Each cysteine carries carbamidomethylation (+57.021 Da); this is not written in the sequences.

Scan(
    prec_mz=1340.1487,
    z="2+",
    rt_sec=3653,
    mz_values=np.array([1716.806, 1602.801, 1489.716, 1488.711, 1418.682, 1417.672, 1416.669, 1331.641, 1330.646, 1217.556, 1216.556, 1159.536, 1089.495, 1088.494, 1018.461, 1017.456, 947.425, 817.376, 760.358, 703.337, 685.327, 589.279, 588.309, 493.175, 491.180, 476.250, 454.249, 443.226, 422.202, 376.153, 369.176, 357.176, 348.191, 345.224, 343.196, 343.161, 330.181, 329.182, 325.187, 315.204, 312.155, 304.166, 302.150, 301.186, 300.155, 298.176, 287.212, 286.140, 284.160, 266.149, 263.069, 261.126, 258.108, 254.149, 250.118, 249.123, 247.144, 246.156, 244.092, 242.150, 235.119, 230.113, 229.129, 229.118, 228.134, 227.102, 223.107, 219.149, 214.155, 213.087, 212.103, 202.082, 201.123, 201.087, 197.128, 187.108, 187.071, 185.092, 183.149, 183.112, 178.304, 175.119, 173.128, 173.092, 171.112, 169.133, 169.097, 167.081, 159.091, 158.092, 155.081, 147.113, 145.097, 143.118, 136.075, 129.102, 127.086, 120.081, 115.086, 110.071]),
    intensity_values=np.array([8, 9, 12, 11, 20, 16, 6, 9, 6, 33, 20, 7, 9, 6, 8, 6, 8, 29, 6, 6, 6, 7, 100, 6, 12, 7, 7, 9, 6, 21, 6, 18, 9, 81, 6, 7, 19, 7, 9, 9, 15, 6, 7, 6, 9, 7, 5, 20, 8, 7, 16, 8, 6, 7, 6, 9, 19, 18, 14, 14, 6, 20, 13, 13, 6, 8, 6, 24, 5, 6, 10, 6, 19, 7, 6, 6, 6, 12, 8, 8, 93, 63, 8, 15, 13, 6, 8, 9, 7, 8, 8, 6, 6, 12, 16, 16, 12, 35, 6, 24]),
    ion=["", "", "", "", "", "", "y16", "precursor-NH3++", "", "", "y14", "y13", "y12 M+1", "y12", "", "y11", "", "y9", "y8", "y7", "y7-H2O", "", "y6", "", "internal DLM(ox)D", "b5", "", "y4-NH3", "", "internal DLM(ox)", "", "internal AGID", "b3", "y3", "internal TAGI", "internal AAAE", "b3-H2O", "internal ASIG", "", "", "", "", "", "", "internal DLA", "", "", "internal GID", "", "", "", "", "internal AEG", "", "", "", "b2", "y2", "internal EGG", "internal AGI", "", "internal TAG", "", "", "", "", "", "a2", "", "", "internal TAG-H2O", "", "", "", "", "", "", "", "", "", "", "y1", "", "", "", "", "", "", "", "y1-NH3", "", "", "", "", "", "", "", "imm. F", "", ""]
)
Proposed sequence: VFTAGIDLM(ox)DLASIGAAAEGGDGADVAR (confident)
Elemental formula: C113H183N31O42S
Backbone bonds with an ion: 15 of 27
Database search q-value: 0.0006
Protein match: Delta(3,5)-Delta(2,4)-dienoyl-CoA isomerase, mitochondrial (O3P69_019422, A0AAW0SZT9)
Protein's organism: Scylla paramamosain
Observed mass: 2678.283 Da

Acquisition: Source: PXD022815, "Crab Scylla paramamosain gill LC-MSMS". The sample under study is from Scylla paramamosain. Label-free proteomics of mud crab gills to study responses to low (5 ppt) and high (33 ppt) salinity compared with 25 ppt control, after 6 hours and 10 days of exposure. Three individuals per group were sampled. The proteins underwent trypsin digestion. Acquisition: HCD on Orbitrap Fusion Lumos.